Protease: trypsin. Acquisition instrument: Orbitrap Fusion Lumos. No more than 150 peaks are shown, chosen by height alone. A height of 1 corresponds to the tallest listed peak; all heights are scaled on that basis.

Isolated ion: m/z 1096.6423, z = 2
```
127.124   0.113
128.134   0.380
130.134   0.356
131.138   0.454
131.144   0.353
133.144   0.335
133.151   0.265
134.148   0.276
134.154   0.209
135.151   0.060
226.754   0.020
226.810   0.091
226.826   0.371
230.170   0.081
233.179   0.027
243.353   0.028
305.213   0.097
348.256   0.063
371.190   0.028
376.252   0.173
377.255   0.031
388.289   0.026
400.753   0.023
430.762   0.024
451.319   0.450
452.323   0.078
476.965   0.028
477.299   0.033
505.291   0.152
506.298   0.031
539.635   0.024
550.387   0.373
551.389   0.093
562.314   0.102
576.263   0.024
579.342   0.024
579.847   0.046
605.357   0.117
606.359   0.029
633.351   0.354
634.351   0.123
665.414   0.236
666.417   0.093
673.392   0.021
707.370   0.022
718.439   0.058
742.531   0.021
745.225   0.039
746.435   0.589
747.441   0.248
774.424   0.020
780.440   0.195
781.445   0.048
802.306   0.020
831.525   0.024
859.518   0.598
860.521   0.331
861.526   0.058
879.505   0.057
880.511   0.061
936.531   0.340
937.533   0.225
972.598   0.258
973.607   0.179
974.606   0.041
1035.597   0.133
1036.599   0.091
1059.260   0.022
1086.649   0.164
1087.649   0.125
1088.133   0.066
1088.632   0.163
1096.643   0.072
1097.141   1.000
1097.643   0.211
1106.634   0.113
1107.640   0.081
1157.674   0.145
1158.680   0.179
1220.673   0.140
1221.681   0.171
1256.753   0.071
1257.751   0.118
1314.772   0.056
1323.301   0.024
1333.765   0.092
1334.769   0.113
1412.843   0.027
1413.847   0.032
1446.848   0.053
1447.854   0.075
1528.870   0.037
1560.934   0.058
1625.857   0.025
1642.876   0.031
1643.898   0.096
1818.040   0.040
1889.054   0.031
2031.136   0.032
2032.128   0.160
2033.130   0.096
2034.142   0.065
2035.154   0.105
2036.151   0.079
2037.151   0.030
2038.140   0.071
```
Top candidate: [TMTpro]-AEGALLINAVGVDDVK[TMTpro] (confidence 0.99)
Modified residues: a TMTpro tag on the N-terminus and a TMTpro tag on K16; Precursor mass error: -0.4 ppm; Explained intensity: 77%; Backbone bonds with an ion: 15 of 15; Order taken from the database: none
Fragment assignments:
- b6, 859.518
- b5, 746.435
- tag reporter, 131.138
- y1, 451.319
- tag reporter, 128.134
- y2, 550.387
- tag reporter, 130.134
- b4, 633.351
- tag reporter, 131.144
- y6, 936.531
- tag reporter, 133.144
- b6+i, 860.521
- tag reporter, 134.148
- tag reporter, 133.151
- b7, 972.598
- b5+i, 747.441
- y3, 665.414
- y6+i, 937.533
- tag reporter, 134.154
- y4, 780.440
- b7+i, 973.607
- b9+i, 1158.680
- b1, 376.252
- y9+i, 1221.681
- b8, 1086.649
- y8-18, 1088.632
- b2, 505.291
- b9, 1157.674
- y9, 1220.673
- y7, 1035.597
- b8+i, 1087.649
- b4+i, 634.351
- a4, 605.357
- y8, 1106.634
- tag reporter, 127.124
- y10+i, 1334.769
- b3, 562.314
- tag ion, 305.213
- y2+i, 551.389
- y3+i, 666.417
- y10, 1333.765
- y7+i, 1036.599
- y8+i, 1107.640
- y1+i, 452.323
- y11+i, 1447.854
- prec(2+), 1096.643
- b10, 1256.753
- prec-17(2+), 1088.133
- a1, 348.256
- y5+i, 880.511
- tag reporter, 135.151
- b6+2i, 861.526
- a5, 718.439
- y5, 879.505
- y11, 1446.848
- y4+i, 781.445
- b7+2i, 974.606
- a2, 477.299
- b12+i, 1413.847
- b14, 1642.876
- b2+i, 506.298
- b1+i, 377.255
- a4+i, 606.359
- internal EGAL, 371.190
- b12, 1412.843
- b14-17, 1625.857
- a6, 831.525